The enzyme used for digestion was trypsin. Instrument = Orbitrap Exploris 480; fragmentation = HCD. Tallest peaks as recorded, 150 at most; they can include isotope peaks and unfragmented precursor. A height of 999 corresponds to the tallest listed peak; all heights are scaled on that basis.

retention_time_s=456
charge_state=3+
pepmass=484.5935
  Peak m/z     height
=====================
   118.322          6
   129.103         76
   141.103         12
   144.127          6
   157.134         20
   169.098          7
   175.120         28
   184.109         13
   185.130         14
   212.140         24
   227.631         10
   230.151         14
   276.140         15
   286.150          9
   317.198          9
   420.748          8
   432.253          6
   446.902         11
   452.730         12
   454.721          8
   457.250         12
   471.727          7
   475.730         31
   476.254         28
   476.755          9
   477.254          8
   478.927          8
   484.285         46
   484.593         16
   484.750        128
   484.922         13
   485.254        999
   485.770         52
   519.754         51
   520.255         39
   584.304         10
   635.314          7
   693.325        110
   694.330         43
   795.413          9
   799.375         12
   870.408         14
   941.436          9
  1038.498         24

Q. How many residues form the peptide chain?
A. 14 amino acid residues.

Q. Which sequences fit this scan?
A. {"LATKPAATDEHAAR": "99%"}

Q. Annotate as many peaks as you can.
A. 157.134 a2; 175.120 y1; 185.130 b2; 227.631 y4^2+; 317.198 y3; 446.902 y13^3+; 478.927 precursor-17^3+; 484.593 precursor^3+; 519.754 y10^2+; 520.255 y10^2+ isotope; 799.375 y7; 870.408 y8; 941.436 y9; 1038.498 y10